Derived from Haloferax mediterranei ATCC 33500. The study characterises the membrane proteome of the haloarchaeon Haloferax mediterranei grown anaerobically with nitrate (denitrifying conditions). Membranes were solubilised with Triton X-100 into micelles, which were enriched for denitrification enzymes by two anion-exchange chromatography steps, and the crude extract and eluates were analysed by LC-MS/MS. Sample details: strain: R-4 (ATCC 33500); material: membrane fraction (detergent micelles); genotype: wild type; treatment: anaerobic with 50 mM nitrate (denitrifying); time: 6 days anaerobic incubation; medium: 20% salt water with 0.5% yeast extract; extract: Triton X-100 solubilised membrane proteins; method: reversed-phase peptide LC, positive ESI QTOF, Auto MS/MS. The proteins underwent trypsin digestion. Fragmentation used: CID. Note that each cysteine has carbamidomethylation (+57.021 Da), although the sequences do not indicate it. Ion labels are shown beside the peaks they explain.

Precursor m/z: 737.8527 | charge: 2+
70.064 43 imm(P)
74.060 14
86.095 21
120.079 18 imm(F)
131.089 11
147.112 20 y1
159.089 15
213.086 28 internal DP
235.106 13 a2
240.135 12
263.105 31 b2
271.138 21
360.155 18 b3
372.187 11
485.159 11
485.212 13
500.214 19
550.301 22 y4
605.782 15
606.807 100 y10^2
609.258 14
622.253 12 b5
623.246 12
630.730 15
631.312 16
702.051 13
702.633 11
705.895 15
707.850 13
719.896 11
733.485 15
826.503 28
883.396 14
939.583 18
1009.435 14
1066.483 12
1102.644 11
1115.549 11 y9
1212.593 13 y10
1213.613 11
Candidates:
#1 FDPDFGFVQFQK, probable
Monoisotopic mass: 1473.6929 Da | Matched intensity: 45% | Bonds covered: 5 of 11 | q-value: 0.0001 | Source protein: Phosphodiesterase (HFX_1589, I3R4Y5) | Location: 192-203 | Organism: Haloferax mediterranei | Neutral mass: 1473.691 Da | Order not shown by the fragments: F1-D2, D4-F5, G6-V8, Q9-Q11
Probably co-isolated: QAATYILDPLQIK (2+, m/z 737.42): 271.14: b3, 372.19: b4, 826.50: y7, 939.58: y8, 1102.64: y9